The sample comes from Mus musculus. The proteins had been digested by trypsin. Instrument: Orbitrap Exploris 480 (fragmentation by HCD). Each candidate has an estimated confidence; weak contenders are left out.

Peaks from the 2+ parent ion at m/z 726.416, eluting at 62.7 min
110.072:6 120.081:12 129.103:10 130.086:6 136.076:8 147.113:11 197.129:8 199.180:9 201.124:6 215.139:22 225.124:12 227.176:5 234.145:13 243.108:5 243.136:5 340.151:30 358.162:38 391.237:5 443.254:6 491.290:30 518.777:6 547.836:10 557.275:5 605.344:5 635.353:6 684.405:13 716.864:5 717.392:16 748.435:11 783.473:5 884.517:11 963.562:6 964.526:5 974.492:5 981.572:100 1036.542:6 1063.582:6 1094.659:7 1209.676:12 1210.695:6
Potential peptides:
1. ELDLPTVHSIISK [90%]
Molecular formula: C65H110N16O21; Cleavages seen: 8 of 12; Termini: one end was not made by the enzyme
Fragment ions: 110.072 = immonium H, 129.103 = y1-H2O, 130.086 = y1-NH3, 147.113 = y1, 199.180 = internal-II-CO, 201.124 = internal-TV, 215.139 = a2, 225.124 = b2-H2O, 227.176 = internal-II, 234.145 = y2, 243.136 = b2, 340.151 = b3-H2O, 358.162 = b3, 491.290 = y9++, 547.836 = y10++, 605.344 = y11++, 635.353 = internal-PTVHSI, 684.405 = y6, 783.473 = y7, 884.517 = y8, 963.562 = y9-H2O, 974.492 = b9-H2O, 981.572 = y9, 1094.659 = y10, 1209.676 = y11